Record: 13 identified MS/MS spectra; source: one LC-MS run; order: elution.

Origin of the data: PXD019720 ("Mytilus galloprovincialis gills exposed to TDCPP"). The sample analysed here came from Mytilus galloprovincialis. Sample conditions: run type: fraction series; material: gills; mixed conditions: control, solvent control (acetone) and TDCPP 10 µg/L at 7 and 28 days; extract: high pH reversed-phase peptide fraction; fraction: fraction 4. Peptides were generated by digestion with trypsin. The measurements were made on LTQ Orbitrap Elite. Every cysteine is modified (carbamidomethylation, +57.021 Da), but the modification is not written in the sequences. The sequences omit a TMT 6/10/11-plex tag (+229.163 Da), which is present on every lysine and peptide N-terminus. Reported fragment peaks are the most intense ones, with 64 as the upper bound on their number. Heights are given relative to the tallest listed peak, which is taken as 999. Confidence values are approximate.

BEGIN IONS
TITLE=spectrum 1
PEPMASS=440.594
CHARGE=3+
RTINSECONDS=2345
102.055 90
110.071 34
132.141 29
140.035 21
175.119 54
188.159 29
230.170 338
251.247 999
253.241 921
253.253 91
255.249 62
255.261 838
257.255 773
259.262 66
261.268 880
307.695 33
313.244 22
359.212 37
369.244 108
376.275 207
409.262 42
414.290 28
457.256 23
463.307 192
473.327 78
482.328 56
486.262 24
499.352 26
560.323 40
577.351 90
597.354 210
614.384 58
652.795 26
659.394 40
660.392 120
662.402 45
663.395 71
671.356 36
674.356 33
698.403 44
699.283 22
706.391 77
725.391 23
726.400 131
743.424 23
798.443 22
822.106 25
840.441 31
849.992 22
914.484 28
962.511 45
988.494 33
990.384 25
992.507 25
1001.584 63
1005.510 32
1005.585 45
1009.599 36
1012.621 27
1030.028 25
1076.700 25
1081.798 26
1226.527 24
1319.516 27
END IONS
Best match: RLDENSK
Assignment confidence: probable
Runners-up: RIDENSK, outside chance
PTMs: only the fixed ones
Calculated monoisotopic mass: 1318.7611 Da
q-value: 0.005
Labelled peaks, assuming the first: [(376.28, "y1"), (463.31, "y2"), (577.35, "y3"), (706.39, "y4"), (499.35, "b2"), (614.38, "b3"), (307.70, "b3²⁺"), (743.42, "b4"), (560.32, "y3-NH3"), (482.33, "b2-NH3"), (597.35, "b3-NH3"), (726.40, "b4-NH3"), (840.44, "b5-NH3"), (660.39, "prec²⁺"), (102.06, "E immonium"), (230.17, "cleaved tag")]

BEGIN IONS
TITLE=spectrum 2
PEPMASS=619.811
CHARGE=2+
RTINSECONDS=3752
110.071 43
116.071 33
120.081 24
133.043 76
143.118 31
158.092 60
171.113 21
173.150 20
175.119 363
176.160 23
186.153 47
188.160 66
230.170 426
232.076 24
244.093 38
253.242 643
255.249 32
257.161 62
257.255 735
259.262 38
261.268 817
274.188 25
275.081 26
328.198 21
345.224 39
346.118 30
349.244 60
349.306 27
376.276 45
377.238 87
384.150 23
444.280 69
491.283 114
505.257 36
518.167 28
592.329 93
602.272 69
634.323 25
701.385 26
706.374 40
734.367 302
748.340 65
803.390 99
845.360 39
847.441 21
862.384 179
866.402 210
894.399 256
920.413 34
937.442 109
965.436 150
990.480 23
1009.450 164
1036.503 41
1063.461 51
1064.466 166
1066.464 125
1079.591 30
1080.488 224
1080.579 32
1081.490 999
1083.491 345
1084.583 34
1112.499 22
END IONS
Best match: FNENCAVR
Assignment confidence: secure
PTMs: only the fixed ones
Calculated monoisotopic mass: 1237.6076 Da
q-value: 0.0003
Labelled peaks: [(175.12, "y1"), (274.19, "y2"), (345.22, "y3"), (505.26, "y4"), (748.34, "y6"), (862.38, "y7"), (377.24, "b1"), (491.28, "b2"), (734.37, "b4"), (894.40, "b5"), (965.44, "b6"), (158.09, "y1-NH3"), (257.16, "y2-NH3"), (328.20, "y3-NH3"), (602.27, "y5-NH3"), (845.36, "y7-NH3"), (349.24, "a1"), (592.33, "a3"), (706.37, "a4"), (866.40, "a5"), (937.44, "a6"), (346.12, "NCA internal"), (518.17, "NENC internal"), (120.08, "F immonium"), (133.04, "C(cam) immonium"), (230.17, "cleaved tag")]

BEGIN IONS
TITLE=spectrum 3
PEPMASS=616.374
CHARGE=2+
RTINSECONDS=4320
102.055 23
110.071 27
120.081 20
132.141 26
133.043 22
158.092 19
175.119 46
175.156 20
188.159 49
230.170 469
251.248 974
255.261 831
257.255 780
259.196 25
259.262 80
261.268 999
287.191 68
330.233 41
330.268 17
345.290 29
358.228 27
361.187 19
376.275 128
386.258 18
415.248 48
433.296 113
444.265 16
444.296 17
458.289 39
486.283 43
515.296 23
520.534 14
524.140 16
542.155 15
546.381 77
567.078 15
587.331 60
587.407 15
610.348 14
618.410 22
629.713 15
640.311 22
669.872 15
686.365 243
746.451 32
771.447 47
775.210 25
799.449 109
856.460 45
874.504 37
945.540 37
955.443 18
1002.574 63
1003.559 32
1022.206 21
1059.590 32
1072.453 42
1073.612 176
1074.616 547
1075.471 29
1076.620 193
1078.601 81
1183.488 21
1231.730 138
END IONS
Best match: GAGAEALGK
Assignment confidence: probable
PTMs: only the fixed ones
Calculated monoisotopic mass: 1230.7338 Da
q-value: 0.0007
From protein: Leucine-rich repeat-containing protein 45 (MGAL_10B000143, A0A8B6BX41)
Labelled peaks: [(376.28, "y1"), (433.30, "y2"), (546.38, "y3"), (746.45, "y5"), (874.50, "y7"), (945.54, "y8"), (287.19, "b1"), (358.23, "b2"), (415.25, "b3"), (486.28, "b4"), (686.37, "b6"), (799.45, "b7"), (856.46, "b8"), (259.20, "a1"), (330.23, "a2"), (458.29, "a4"), (1231.73, "prec"), (102.06, "E immonium"), (230.17, "cleaved tag")]

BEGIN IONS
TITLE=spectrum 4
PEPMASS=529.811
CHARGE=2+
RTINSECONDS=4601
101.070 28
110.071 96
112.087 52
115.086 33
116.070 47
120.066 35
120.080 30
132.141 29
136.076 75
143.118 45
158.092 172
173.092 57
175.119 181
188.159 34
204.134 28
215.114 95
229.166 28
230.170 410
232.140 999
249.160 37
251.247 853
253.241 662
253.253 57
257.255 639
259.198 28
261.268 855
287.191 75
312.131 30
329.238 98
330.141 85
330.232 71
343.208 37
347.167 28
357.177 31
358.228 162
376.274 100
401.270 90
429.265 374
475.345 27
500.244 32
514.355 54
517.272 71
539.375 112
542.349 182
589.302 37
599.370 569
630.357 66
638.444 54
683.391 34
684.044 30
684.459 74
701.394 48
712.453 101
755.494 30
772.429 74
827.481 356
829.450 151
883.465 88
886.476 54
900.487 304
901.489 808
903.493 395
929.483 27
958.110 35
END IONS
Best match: GAALGLDGR
Assignment confidence: secure
PTMs: only the fixed ones
Calculated monoisotopic mass: 1057.6083 Da
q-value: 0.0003
From protein: Acetyl-CoA hydrolase (MGAL_10B076283, A0A8B6CDR5)
Labelled peaks: [(175.12, "y1"), (232.14, "y2"), (347.17, "y3"), (517.27, "y5"), (630.36, "y6"), (701.39, "y7"), (772.43, "y8"), (287.19, "b1"), (358.23, "b2"), (429.27, "b3"), (542.35, "b4"), (599.37, "b5"), (712.45, "b6"), (827.48, "b7"), (158.09, "y1-NH3"), (215.11, "y2-NH3"), (330.14, "y3-NH3"), (500.24, "y5-NH3"), (259.20, "a1"), (330.23, "a2"), (401.27, "a3"), (514.36, "a4"), (684.46, "a6"), (112.09, "R-NH3 immonium"), (230.17, "cleaved tag")]

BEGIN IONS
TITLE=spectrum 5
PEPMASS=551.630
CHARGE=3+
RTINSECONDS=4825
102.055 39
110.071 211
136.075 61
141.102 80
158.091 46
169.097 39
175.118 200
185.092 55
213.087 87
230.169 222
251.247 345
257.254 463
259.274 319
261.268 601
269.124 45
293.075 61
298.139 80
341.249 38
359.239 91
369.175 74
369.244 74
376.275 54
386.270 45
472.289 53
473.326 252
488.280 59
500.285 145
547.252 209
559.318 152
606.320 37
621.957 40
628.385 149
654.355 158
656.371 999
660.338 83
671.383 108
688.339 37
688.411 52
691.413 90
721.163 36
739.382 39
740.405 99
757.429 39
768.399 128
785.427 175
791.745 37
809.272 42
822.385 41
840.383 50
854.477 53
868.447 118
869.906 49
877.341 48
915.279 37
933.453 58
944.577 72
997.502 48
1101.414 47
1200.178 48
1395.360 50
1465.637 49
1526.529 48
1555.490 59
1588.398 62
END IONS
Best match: RMPGNPDPAEALR
Assignment confidence: secure
PTMs: only the fixed ones
Calculated monoisotopic mass: 1651.8667 Da
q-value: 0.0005
From protein: Collagen, type VI, alpha (MGAL_10B022863, A0A8B6H779)
Labelled peaks: [(175.12, "y1"), (359.24, "y3"), (488.28, "y4"), (559.32, "y5"), (656.37, "y6"), (868.45, "y8"), (386.27, "b1"), (671.38, "b4"), (785.43, "b5"), (997.50, "b7"), (158.09, "y1-NH3"), (500.29, "b2-NH3"), (654.36, "b4-NH3"), (768.40, "b5-NH3"), (757.43, "a5"), (269.12, "PGN internal"), (298.14, "PAE internal"), (369.18, "PAEA internal"), (102.06, "E immonium"), (230.17, "cleaved tag")]

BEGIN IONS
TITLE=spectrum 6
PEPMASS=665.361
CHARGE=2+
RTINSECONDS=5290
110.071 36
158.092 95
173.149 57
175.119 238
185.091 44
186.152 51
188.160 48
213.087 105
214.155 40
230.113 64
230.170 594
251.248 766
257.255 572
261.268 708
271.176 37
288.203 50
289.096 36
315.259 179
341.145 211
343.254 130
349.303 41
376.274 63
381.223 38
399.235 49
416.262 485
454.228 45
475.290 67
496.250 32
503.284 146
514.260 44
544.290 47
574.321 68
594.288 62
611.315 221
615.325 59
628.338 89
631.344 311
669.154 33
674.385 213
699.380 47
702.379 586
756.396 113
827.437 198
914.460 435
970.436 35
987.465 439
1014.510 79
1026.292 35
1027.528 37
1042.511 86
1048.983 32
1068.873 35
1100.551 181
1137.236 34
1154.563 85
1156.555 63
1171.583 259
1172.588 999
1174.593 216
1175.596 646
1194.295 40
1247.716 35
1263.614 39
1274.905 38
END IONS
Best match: LCAGAPDQLR
Assignment confidence: secure
PTMs: only the fixed ones
Calculated monoisotopic mass: 1328.7074 Da
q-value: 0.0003
From protein: Myosin VI (MGAL_10B023042, A0A8B6H0Z6)
Labelled peaks: [(175.12, "y1"), (288.20, "y2"), (416.26, "y3"), (628.34, "y5"), (699.38, "y6"), (756.40, "y7"), (827.44, "y8"), (987.47, "y9"), (343.25, "b1"), (503.28, "b2"), (574.32, "b3"), (631.34, "b4"), (702.38, "b5"), (914.46, "b7"), (1042.51, "b8"), (158.09, "y1-NH3"), (271.18, "y2-NH3"), (399.24, "y3-NH3"), (514.26, "y4-NH3"), (611.32, "y5-NH3"), (970.44, "y9-NH3"), (315.26, "a1"), (475.29, "a2"), (674.39, "a5"), (289.10, "CAG internal"), (341.15, "PDQ internal"), (454.23, "PDQL internal"), (230.17, "cleaved tag")]

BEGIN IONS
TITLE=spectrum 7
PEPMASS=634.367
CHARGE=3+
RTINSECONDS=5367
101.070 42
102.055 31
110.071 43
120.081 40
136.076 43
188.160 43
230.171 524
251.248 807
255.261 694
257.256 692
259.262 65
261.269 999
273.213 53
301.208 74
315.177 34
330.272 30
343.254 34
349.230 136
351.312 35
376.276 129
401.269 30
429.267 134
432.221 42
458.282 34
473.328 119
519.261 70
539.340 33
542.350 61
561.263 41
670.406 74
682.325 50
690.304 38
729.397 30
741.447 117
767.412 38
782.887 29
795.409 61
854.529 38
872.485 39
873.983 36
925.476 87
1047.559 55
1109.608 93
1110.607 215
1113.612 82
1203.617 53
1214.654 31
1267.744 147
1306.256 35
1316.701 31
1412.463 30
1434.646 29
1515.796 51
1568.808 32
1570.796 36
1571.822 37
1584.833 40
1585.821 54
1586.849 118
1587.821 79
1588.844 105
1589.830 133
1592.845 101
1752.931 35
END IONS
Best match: AQLQALKEEQER
Assignment confidence: probable
PTMs: only the fixed ones
Calculated monoisotopic mass: 1900.0784 Da
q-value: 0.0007
From protein: Translation initiation factor 5B (MGAL_10B091535, A0A8B6DLN3)
Labelled peaks: [(432.22, "y3"), (561.26, "y4"), (690.30, "y5"), (1047.56, "y6"), (301.21, "b1"), (429.27, "b2"), (542.35, "b3"), (670.41, "b4"), (741.45, "b5"), (854.53, "b6"), (1214.65, "y8-NH3"), (273.21, "a1"), (401.27, "a2"), (101.07, "Q immonium"), (102.06, "E immonium"), (230.17, "cleaved tag")]

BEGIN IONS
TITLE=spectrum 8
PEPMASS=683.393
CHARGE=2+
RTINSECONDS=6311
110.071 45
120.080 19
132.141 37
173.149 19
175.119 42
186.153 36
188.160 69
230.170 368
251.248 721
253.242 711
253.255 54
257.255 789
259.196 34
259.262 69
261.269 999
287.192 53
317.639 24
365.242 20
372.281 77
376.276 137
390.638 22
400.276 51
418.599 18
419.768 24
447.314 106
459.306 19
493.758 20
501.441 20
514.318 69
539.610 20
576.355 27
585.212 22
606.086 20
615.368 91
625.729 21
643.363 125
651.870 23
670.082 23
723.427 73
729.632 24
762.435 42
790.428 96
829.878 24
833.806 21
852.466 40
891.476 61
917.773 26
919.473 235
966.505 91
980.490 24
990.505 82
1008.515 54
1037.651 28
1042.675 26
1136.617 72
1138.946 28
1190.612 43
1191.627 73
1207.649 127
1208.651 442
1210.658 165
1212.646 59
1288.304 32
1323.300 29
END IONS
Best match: GLNEFEAK
Assignment confidence: secure
PTMs: only the fixed ones
Calculated monoisotopic mass: 1364.7706 Da
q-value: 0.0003
From protein: Talin (MGAL_10B081162, A0A8B6F0P5)
Labelled peaks: [(376.28, "y1"), (447.31, "y2"), (576.36, "y3"), (723.43, "y4"), (852.47, "y5"), (966.51, "y6"), (287.19, "b1"), (400.28, "b2"), (514.32, "b3"), (643.36, "b4"), (790.43, "b5"), (919.47, "b6"), (990.51, "b7"), (259.20, "a1"), (372.28, "a2"), (615.37, "a4"), (762.44, "a5"), (891.48, "a6"), (120.08, "F immonium"), (230.17, "cleaved tag")]

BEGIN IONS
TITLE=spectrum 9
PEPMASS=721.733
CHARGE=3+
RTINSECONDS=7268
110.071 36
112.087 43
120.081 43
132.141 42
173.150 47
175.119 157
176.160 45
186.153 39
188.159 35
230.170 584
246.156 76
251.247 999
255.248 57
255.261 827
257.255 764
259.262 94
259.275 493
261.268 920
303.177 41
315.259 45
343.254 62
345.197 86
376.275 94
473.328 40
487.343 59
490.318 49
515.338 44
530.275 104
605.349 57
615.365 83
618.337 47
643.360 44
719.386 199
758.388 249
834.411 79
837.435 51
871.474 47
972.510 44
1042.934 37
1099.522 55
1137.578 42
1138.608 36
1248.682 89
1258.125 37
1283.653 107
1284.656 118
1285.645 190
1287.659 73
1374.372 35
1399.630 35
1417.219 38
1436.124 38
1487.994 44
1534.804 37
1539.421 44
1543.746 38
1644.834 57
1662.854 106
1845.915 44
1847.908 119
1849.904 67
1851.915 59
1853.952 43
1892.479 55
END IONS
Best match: DQGIDITKDTMALQR
Assignment confidence: probable
PTMs: only the fixed ones
Calculated monoisotopic mass: 2162.1771 Da
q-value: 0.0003
From protein: Molecular chaperone DnaK (MGAL_10B029984, A0A8B6FW92)
Labelled peaks: [(175.12, "y1"), (303.18, "y2"), (618.34, "y5"), (719.39, "y6"), (834.41, "y7"), (345.20, "b1"), (530.28, "b3"), (643.36, "b4"), (758.39, "b5"), (871.47, "b6"), (972.51, "b7"), (615.37, "a4"), (112.09, "R-NH3 immonium"), (230.17, "cleaved tag")]

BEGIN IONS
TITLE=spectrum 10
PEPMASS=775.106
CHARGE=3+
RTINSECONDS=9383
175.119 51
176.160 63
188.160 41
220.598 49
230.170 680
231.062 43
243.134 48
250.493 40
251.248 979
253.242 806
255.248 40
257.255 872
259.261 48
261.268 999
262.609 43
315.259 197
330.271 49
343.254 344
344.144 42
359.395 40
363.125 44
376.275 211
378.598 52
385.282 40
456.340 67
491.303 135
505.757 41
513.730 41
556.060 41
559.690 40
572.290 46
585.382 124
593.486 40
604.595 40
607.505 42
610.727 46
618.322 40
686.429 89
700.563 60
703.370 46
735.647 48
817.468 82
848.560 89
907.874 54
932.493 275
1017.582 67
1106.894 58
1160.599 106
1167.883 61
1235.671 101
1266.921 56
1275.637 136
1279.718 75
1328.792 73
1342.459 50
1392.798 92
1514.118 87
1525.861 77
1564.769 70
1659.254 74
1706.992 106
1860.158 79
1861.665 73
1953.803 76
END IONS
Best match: LIETMDLDDSLKDK
Assignment confidence: secure
PTMs: only the fixed ones
Calculated monoisotopic mass: 2322.2961 Da
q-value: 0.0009
From protein: 2-amino-3-carboxymuconate-6-semialdehyde decarboxylase (MGAL_10B011172, A0A8B6CKV7)
Labelled peaks: [(376.28, "y1"), (491.30, "y2"), (848.56, "y3"), (343.25, "b1"), (456.34, "b2"), (585.38, "b3"), (686.43, "b4"), (817.47, "b5"), (932.49, "b6"), (1160.60, "b8"), (1275.64, "b9"), (315.26, "a1"), (344.14, "DLD internal"), (230.17, "cleaved tag")]

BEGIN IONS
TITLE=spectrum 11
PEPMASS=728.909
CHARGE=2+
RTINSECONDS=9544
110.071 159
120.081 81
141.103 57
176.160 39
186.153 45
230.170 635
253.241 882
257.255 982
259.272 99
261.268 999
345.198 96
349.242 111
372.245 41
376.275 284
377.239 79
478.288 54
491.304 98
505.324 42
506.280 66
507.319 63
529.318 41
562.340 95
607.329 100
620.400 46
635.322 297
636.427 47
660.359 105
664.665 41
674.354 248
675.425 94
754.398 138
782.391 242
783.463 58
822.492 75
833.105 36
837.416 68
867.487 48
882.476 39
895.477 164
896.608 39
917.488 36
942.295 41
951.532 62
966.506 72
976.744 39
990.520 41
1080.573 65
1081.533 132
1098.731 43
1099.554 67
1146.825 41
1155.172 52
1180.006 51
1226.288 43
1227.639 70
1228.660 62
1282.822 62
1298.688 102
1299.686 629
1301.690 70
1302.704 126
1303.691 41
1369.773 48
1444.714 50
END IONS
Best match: FEEFLADK
Assignment confidence: secure
PTMs: only the fixed ones
Calculated monoisotopic mass: 1455.8015 Da
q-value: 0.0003
From protein: glutathione transferase (MGAL_10B052408, A0A8B6CC47)
Labelled peaks: [(376.28, "y1"), (491.30, "y2"), (562.34, "y3"), (675.43, "y4"), (822.49, "y5"), (951.53, "y6"), (1080.57, "y7"), (377.24, "b1"), (506.28, "b2"), (635.32, "b3"), (782.39, "b4"), (895.48, "b5"), (966.51, "b6"), (1081.53, "b7"), (349.24, "a1"), (478.29, "a2"), (607.33, "a3"), (754.40, "a4"), (120.08, "F immonium"), (230.17, "cleaved tag")]

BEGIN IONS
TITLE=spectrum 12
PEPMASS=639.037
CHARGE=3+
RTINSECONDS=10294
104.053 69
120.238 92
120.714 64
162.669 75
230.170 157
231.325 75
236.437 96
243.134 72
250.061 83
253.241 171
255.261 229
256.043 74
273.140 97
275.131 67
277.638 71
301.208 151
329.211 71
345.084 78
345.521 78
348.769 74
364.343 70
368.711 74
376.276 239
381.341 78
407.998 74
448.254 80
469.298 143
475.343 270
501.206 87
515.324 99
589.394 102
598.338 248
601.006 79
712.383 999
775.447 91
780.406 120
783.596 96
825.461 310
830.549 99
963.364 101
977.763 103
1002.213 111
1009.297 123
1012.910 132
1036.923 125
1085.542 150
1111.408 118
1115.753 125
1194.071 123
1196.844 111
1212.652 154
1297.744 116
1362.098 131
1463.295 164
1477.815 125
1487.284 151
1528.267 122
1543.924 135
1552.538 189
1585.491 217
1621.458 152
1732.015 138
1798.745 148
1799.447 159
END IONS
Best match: APAENIMELELVK
Assignment confidence: secure
PTMs: only the fixed ones
Calculated monoisotopic mass: 1914.0902 Da
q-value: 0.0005
From protein: Disks large protein 1 (MGAL_10B041582, A0A8B6ENN7)
Labelled peaks: [(376.28, "y1"), (475.34, "y2"), (830.55, "y5"), (301.21, "b1"), (469.30, "b3"), (598.34, "b4"), (712.38, "b5"), (825.46, "b6"), (1085.54, "b8"), (104.05, "M immonium"), (230.17, "cleaved tag")]

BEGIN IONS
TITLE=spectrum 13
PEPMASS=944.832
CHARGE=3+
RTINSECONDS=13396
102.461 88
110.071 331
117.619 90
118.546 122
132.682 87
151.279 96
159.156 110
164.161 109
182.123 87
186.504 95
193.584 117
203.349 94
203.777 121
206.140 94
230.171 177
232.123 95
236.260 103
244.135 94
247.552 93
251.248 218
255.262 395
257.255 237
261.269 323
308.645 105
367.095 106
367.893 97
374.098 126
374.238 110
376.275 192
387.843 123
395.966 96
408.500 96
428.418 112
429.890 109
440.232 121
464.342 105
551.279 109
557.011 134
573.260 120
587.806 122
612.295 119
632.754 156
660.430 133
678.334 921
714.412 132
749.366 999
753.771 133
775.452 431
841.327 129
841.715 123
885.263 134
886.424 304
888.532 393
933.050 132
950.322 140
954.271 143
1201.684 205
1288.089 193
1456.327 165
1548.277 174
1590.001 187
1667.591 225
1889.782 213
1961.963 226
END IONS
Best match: GFEDAHGVDLFDVEAILDGNIK
Assignment confidence: probable
PTMs: only the fixed ones
Calculated monoisotopic mass: 2831.4747 Da
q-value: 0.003
Labelled peaks: [(376.28, "y1"), (660.43, "y4"), (775.45, "y5"), (888.53, "y6"), (1201.68, "y9"), (678.33, "b4"), (749.37, "b5"), (886.42, "b6"), (110.07, "H immonium"), (230.17, "cleaved tag")]